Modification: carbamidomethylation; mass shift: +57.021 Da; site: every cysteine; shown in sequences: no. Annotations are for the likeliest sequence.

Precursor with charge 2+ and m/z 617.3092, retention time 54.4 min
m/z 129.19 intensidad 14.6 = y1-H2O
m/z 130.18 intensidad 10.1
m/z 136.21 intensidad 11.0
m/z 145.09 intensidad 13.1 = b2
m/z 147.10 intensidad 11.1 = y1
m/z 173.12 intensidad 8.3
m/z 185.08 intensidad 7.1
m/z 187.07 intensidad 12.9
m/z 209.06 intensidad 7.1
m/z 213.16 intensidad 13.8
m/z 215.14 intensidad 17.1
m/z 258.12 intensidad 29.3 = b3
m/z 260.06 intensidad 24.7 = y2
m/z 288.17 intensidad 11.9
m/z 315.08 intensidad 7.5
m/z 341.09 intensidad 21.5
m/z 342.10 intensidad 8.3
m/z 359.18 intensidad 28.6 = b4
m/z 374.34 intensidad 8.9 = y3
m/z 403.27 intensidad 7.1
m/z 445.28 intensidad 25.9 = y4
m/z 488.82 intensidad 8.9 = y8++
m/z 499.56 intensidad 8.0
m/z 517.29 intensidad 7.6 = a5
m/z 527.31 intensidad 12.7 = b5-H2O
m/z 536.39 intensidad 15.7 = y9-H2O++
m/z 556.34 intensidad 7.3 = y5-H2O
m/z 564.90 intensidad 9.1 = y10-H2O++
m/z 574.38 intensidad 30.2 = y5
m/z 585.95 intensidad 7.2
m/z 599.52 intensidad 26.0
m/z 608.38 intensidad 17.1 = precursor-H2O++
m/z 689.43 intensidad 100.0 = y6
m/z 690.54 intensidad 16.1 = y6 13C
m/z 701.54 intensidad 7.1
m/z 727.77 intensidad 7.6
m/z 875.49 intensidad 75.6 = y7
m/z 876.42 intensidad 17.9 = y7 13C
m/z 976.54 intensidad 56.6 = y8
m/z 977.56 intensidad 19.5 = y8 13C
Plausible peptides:
- SGLTWDEANLK	0.98
PTMs: none; Molecular formula: C54H84N14O19; Calculated monoisotopic mass: 1232.6037 Da; Error: +0.1 ppm; Backbone bonds with an ion: 9 of 10; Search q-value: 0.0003; From protein: C-type cytochrome (cycA, A0A1S1P5L5); Residues: 73-83; Taxon: Methylorubrum extorquens; Precursor neutral mass: 1232.604 Da; Residues the ladder does not order: S1-G2

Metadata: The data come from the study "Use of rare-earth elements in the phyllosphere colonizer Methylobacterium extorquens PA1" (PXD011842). organism=Methylorubrum extorquens PA1. Peptides were generated by digestion with trypsin. The instrument was Orbitrap Fusion, and the fragmentation method was HCD. Fragments were measured at unit resolution, so match them within 0.5 m/z.